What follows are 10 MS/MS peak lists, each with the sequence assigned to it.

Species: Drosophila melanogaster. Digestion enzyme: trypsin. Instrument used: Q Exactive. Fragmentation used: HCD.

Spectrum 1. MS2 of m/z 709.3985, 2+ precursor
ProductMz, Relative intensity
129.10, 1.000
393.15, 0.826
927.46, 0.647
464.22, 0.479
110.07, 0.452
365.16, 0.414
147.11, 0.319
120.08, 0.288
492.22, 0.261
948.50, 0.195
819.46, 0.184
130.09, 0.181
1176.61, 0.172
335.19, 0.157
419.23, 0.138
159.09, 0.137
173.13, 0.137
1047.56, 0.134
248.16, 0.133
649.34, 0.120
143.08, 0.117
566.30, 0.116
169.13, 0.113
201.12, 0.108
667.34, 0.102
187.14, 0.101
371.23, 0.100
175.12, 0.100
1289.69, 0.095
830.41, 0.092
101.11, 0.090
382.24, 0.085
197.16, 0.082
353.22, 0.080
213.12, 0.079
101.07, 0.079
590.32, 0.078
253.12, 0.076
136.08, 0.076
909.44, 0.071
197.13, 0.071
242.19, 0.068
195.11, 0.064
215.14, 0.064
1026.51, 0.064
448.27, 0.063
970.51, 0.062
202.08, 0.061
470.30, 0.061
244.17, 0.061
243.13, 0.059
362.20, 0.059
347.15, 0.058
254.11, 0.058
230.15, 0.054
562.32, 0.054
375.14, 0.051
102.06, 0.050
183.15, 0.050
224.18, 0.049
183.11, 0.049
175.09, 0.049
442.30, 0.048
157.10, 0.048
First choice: KLEVEGLSNLSTK, 99%
Mass error: +0.0 ppm
Peak assignments:
101.11 → a1
102.06 → imm E
129.10 → y1-H2O
130.09 → y1-NH3
147.11 → y1
224.18 → b2-H2O
230.15 → y2-H2O
242.19 → b2
248.16 → y2
335.19 → y3
353.22 → b3-H2O
371.23 → b3
442.30 → a4
448.27 → y4
470.30 → b4
562.32 → y5
649.34 → y6
819.46 → y8
948.50 → y9
970.51 → b9
1047.56 → y10
1176.61 → y11
1289.69 → y12

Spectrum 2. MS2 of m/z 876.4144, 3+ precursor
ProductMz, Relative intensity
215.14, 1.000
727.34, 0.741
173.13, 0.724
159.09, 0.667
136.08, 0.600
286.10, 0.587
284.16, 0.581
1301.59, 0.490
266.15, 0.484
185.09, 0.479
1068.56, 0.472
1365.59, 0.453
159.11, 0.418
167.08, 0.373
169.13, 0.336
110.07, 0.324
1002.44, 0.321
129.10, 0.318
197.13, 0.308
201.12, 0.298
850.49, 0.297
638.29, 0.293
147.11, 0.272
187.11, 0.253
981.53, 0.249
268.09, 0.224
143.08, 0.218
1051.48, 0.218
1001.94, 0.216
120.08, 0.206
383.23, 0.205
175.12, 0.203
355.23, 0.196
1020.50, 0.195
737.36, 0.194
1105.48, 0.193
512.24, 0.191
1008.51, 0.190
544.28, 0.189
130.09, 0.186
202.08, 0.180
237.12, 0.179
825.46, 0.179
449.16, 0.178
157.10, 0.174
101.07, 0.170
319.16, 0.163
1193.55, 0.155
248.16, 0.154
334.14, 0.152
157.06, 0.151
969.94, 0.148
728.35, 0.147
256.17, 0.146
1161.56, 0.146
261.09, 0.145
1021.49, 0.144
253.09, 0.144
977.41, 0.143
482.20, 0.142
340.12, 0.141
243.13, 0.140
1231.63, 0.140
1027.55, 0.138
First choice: EIPSVVGVAASHDPYGASYNM(ox)QYR, 90%
Mass error: +3.5 ppm
Peak assignments:
101.07 → imm Q
110.07 → imm H
136.08 → imm Y
175.12 → y1
215.14 → a2
243.13 → b2
969.94 → y18-CH4SO 2+
977.41 → y7
1001.94 → y18 2+
1002.44 → y18 2+ isotope
1051.48 → y19 2+
1105.48 → y9
1301.59 → y11-CH4SO
1365.59 → y11

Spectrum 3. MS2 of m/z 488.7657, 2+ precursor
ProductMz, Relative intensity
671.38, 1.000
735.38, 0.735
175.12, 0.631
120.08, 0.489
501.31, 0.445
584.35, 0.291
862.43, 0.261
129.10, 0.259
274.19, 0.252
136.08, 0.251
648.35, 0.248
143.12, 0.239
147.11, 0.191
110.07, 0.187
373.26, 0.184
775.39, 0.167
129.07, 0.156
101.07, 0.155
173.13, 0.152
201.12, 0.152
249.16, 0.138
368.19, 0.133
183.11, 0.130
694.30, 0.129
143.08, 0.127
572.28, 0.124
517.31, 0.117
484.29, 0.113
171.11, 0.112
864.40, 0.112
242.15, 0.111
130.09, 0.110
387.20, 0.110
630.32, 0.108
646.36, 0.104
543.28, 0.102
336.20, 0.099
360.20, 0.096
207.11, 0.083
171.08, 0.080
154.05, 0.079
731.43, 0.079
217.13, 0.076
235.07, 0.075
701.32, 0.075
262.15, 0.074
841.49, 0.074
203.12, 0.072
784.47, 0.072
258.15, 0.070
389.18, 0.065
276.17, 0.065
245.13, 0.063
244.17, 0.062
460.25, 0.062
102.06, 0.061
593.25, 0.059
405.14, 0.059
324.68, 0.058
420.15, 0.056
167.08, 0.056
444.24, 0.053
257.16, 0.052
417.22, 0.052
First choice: AGLSM(ox)QVVR, 99%
Mass error: -0.3 ppm
Peak assignments:
101.07 → a2
129.07 → b2
175.12 → y1
242.15 → b3
257.16 → y2-NH3
258.15 → int(GLS)
274.19 → y2
324.68 → y5 2+
336.20 → y6-CH4SO 2+
368.19 → y6 2+
373.26 → y3
444.24 → y8-H2O 2+
484.29 → y4-NH3
501.31 → y4
584.35 → y5-CH4SO
648.35 → y5
671.38 → y6-CH4SO
735.38 → y6
784.47 → y7-CH4SO
841.49 → y8-CH4SO

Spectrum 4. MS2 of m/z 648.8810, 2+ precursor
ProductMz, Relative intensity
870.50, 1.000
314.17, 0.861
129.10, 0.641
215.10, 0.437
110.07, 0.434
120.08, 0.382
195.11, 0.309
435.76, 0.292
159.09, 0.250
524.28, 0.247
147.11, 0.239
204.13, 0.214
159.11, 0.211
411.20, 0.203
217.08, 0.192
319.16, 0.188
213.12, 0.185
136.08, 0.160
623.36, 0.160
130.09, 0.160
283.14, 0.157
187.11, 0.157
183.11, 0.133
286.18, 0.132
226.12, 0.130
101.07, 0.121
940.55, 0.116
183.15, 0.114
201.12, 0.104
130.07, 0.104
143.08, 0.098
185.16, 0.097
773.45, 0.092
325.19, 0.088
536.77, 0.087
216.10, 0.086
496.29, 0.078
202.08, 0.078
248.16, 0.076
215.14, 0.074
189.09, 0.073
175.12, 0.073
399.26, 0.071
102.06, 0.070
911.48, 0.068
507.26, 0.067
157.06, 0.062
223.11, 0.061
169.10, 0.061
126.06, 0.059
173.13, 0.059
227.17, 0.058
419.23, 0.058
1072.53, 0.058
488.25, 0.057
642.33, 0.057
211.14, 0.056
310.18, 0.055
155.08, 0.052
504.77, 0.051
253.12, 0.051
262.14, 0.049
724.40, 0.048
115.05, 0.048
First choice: VDVIPGQQIVTK, 99%
Mass error: +2.0 ppm
Peak assignments:
101.07 → imm Q
129.10 → y1-H2O
130.09 → y1-NH3
147.11 → y1
187.11 → a2
215.10 → b2
248.16 → y2
283.14 → int(PGQ)
286.18 → a3
314.17 → b3
411.20 → int(PGQQ)
435.76 → y8 2+
524.28 → int(PGQQI)
623.36 → int(PGQQIV)
773.45 → y7
870.50 → y8

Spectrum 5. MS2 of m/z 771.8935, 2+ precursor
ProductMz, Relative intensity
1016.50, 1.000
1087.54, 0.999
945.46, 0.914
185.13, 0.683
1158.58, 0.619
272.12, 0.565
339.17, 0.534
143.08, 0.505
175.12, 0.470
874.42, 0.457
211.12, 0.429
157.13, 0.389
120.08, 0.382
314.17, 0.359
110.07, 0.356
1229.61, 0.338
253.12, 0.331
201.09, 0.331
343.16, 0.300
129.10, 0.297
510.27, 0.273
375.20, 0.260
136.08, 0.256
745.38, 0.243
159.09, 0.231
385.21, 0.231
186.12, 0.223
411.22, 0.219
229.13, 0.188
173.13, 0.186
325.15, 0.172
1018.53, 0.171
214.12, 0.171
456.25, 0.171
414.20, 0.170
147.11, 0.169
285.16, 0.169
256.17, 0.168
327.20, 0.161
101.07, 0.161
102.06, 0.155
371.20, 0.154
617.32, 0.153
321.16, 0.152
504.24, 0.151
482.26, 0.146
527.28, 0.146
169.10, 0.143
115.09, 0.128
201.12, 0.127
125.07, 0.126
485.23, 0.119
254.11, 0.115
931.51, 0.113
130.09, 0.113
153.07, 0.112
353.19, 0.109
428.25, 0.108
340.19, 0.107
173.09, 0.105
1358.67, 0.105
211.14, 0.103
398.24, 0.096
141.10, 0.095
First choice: LAEAAAAAEQLEAER, 99%
Mass error: +2.5 ppm
Peak assignments:
101.07 → imm Q
102.06 → imm E
115.09 → int(AA-CO)
143.08 → int(AA)
157.13 → a2
173.09 → int(AE-CO)
175.12 → y1
185.13 → b2
201.09 → int(AE)
214.12 → int(AAA)
254.11 → int(AEA-H2O)
272.12 → int(AEA)
285.16 → int(AAAA)
314.17 → b3
343.16 → int(AEAA)
375.20 → y3
385.21 → b4
428.25 → a5
456.25 → b5
504.24 → y4
527.28 → b6
617.32 → y5
745.38 → y6
874.42 → y7
945.46 → y8
1016.50 → y9
1087.54 → y10
1158.58 → y11
1229.61 → y12

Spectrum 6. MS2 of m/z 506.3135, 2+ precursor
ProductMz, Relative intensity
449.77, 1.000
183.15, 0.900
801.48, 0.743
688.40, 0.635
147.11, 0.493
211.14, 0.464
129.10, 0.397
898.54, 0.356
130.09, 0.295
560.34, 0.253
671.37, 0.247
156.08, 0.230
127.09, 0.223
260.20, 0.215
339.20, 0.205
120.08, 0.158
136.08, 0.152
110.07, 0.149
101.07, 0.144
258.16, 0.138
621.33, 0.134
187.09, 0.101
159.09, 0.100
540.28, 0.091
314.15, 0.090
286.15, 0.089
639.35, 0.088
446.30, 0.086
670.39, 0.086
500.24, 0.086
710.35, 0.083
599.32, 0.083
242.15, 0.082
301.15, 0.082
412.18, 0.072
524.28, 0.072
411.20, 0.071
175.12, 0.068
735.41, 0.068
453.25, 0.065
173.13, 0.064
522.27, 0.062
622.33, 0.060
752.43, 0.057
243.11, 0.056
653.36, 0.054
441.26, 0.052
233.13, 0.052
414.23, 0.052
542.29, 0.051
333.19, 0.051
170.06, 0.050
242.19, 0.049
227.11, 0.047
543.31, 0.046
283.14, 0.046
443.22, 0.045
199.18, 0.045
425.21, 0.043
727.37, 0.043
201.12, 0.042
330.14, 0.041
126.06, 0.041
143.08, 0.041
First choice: LPLQNSVLK, 99%
Mass error: +0.0 ppm
Peak assignments:
101.07 → imm Q
129.10 → y1-H2O
130.09 → y1-NH3
147.11 → y1
183.15 → a2
211.14 → b2
242.15 → int(LQ)
242.19 → y2-H2O
243.11 → int(QN)
260.20 → y2
283.14 → int(NSV-H2O)
301.15 → int(NSV)
330.14 → int(QNS)
339.20 → int(PLQ)
441.26 → y8-NH3 2+
443.22 → int(LQNS)
446.30 → y4
449.77 → y8 2+
453.25 → int(PLQN)
540.28 → int(PLQNS)
543.31 → y5-NH3
560.34 → y5
639.35 → int(PLQNSV)
653.36 → b6
670.39 → y6-H2O
671.37 → y6-NH3
688.40 → y6
752.43 → b7
801.48 → y7
898.54 → y8

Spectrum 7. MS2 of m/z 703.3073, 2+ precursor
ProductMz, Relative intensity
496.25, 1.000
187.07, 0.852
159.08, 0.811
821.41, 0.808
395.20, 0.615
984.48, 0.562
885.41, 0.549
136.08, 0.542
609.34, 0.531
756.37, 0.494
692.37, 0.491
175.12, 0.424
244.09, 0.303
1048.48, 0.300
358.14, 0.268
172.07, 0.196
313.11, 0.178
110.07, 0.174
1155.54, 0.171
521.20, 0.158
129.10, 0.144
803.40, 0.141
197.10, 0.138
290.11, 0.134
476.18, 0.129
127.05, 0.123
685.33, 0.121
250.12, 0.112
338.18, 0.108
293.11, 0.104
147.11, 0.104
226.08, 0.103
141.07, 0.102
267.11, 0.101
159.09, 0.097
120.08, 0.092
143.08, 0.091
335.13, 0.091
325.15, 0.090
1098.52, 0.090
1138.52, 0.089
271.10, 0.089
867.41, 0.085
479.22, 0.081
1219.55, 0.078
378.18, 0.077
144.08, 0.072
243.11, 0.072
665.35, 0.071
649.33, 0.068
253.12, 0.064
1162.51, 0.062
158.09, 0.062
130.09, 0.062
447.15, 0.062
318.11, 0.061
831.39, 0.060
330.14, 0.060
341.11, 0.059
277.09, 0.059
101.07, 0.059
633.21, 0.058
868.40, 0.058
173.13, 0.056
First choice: DAGNYEM(ox)ITGYR, 99%
Mass error: +1.5 ppm
Peak assignments:
136.08 → imm Y
144.08 → int(GN-CO)
158.09 → y1-NH3
159.08 → a2
172.07 → int(GN)
175.12 → y1
187.07 → b2
226.08 → b3-H2O
243.11 → int(AGN)
244.09 → b3
277.09 → int(EM(ox))
293.11 → int(YE)
330.14 → a4
335.13 → int(GNY)
338.18 → y2
341.11 → b4-NH3
358.14 → b4
378.18 → y3-NH3
395.20 → y3
479.22 → y4-NH3
496.25 → y4
521.20 → b5
609.34 → y5
633.21 → b6-NH3
692.37 → y6-CH4SO
756.37 → y6
821.41 → y7-CH4SO
885.41 → y7
984.48 → y8-CH4SO
1048.48 → y8
1098.52 → y9-CH4SO
1155.54 → y10-CH4SO
1162.51 → y9
1219.55 → y10

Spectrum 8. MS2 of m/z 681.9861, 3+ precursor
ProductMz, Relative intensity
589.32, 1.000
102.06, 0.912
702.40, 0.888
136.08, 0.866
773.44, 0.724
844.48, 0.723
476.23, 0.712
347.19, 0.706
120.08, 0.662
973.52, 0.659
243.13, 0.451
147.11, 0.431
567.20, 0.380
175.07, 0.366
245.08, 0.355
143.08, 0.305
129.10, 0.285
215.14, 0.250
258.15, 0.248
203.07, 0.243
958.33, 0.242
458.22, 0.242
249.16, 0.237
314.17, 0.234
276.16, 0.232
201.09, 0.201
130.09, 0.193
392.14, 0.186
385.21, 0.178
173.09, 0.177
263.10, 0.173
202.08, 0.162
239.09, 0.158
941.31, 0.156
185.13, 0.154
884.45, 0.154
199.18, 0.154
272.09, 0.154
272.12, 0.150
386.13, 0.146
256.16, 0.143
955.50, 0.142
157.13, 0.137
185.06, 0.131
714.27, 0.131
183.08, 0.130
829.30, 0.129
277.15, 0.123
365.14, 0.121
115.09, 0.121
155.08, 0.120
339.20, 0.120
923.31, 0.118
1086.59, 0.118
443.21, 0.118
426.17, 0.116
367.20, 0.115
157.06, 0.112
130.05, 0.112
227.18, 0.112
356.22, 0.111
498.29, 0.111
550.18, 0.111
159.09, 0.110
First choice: DSSNYFDEIEAALLEAEK, 99%
Mass error: +2.2 ppm
Peak assignments:
102.06 → imm E
115.09 → int(AA-CO)
120.08 → imm F
129.10 → y1-H2O
130.09 → y1-NH3
136.08 → imm Y
143.08 → int(AA)
147.11 → y1
157.13 → int(AL-CO)
173.09 → int(EA-CO)
175.07 → a2
183.08 → int(EA-H2O)
185.06 → b2-H2O
185.13 → int(AL)
199.18 → int(LL-CO)
201.09 → int(EA)
202.08 → int(SN)
203.07 → b2
215.14 → int(EI-CO)
227.18 → int(LL)
243.13 → int(EI)
245.08 → int(DE)
256.16 → int(AAL)
258.15 → y2-H2O
263.10 → int(FD)
272.09 → b3-H2O
272.12 → int(EAA)
276.16 → y2
314.17 → int(IEA)
347.19 → y3
356.22 → int(LLE)
365.14 → int(SNY)
385.21 → int(IEAA)
386.13 → b4-H2O
392.14 → int(FDE)
426.17 → int(YFD)
443.21 → int(EIEA)
458.22 → y4-H2O
476.23 → y4
550.18 → b5-NH3
567.20 → b5
589.32 → y5
702.40 → y6
714.27 → b6
773.44 → y7
829.30 → b7
844.48 → y8
941.31 → b8-NH3
955.50 → y9-H2O
958.33 → b8
973.52 → y9
1086.59 → y10

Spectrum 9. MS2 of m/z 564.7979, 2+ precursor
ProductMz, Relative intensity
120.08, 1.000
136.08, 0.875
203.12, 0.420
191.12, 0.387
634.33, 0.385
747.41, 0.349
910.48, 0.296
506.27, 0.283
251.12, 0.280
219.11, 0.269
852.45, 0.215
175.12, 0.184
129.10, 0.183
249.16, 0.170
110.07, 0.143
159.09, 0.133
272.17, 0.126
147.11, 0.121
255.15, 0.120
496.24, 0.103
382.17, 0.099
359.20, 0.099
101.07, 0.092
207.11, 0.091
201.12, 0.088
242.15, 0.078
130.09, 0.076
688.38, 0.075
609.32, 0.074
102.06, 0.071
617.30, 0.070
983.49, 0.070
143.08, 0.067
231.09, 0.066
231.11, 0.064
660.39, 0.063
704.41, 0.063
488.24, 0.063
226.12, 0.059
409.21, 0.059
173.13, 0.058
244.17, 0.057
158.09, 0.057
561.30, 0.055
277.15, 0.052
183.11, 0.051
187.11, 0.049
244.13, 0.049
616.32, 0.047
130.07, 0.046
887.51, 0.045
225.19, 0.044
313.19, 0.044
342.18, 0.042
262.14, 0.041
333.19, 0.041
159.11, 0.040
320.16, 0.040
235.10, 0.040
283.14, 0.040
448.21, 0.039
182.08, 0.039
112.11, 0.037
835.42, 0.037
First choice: AFYLQFSPR, 99%
Mass error: +4.3 ppm
Peak assignments:
101.07 → imm Q
120.08 → imm F
136.08 → imm Y
158.09 → y1-NH3
175.12 → y1
191.12 → a2
219.11 → b2
242.15 → int(LQ)
249.16 → int(YL-CO)
255.15 → y2-NH3
272.17 → y2
277.15 → int(YL)
342.18 → y3-NH3
359.20 → y3
382.17 → b3
506.27 → y4
616.32 → y5-H2O
617.30 → y5-NH3
634.33 → y5
747.41 → y6
910.48 → y7

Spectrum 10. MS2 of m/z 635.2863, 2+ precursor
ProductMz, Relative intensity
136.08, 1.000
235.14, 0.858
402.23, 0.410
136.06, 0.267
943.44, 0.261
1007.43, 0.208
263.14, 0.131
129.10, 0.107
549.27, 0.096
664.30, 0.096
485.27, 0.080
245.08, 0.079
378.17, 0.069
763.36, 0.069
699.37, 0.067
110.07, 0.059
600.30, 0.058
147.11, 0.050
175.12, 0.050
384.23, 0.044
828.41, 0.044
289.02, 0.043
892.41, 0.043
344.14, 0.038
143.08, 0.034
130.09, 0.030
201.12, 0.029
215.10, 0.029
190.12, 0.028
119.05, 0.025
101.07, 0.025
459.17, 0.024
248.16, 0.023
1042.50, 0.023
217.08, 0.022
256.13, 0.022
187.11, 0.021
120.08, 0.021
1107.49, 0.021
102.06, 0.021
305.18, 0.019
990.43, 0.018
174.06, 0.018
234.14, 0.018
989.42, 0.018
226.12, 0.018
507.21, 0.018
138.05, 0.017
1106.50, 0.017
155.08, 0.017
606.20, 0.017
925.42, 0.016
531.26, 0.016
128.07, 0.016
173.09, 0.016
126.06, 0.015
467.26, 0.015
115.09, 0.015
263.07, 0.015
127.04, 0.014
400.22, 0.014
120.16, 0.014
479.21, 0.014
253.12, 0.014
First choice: YVDEVDM(ox)PGTK, 99%
Mass error: -1.1 ppm
Peak assignments:
102.06 → imm E
129.10 → y1-H2O
130.09 → y1-NH3
136.08 → imm Y
147.11 → y1
155.08 → int(PG)
187.11 → int(VD-CO)
215.10 → int(VD)
217.08 → int(DE-CO)
235.14 → a2
245.08 → int(DE)
248.16 → y2
256.13 → int(PGT)
263.07 → int(DM(ox))
263.14 → b2
305.18 → y3
344.14 → int(VDE)
378.17 → b3
384.23 → y4-H2O
402.23 → y4
459.17 → int(DEVD)
479.21 → a4
485.27 → y5-CH4SO
507.21 → b4
531.26 → y5-H2O
549.27 → y5
600.30 → y6-CH4SO
664.30 → y6
699.37 → y7-CH4SO
763.36 → y7
828.41 → y8-CH4SO
892.41 → y8
943.44 → y9-CH4SO
989.42 → y9-H2O
990.43 → y9-H2O isotope
1007.43 → y9
1042.50 → y10-CH4SO
1106.50 → y10